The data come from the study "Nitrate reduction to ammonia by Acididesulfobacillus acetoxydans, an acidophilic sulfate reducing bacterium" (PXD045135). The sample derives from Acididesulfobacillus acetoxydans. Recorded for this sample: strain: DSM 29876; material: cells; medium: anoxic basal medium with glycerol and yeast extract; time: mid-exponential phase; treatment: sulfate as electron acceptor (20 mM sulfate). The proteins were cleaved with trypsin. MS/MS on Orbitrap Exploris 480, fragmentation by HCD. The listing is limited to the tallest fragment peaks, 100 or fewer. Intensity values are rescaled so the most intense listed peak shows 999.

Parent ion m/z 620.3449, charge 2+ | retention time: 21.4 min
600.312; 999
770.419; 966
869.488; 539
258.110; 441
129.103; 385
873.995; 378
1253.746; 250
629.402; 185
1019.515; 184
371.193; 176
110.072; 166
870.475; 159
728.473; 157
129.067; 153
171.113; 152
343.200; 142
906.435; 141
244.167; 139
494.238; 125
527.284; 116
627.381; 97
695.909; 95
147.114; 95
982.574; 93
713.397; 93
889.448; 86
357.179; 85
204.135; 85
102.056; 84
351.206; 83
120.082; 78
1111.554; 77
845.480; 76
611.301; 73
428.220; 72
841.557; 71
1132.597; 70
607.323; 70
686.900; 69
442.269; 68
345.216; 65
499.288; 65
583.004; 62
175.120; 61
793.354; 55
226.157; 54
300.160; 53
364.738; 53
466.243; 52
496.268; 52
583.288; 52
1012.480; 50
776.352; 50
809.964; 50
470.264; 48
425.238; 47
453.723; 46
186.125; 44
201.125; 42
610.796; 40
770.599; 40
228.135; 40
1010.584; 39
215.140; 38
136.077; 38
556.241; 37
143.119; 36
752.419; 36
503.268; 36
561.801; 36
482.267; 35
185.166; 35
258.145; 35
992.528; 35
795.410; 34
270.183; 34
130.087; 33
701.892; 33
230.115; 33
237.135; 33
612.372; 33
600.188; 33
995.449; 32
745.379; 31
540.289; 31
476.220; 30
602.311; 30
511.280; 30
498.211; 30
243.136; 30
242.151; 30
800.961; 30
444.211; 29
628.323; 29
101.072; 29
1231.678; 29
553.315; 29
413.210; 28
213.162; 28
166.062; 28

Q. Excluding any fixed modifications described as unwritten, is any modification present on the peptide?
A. No modifications to list.

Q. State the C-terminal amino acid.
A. Arginine, i.e. R.

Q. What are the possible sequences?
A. AGEIVGIPGAAER
Certainty: 0.99
Close rivals: none

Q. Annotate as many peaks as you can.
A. {"175.120": "y1", "600.312": "y6", "713.397": "y7", "770.419": "y8", "869.488": "y9", "982.574": "y10", "129.067": "b2", "258.110": "b3", "371.193": "b4", "470.264": "b5", "527.284": "b6", "583.288": "y6-NH3", "101.072": "a2", "230.115": "a3", "343.200": "a4", "442.269": "a5", "499.288": "a6", "270.183": "internal-IVG", "300.160": "internal-GEI", "102.056": "imm(E)"}
Probably mixed in: IGAEVHPSDILVGKVTPK (3+, m/z 620.69): y1 147.114, b2 171.113, b3 242.151, y2 244.167, y3 345.216, b6 607.323, y6 629.402, y7 728.473, y8 841.557, b9 906.435, b10 1019.515, b12 1231.678, y12 1253.746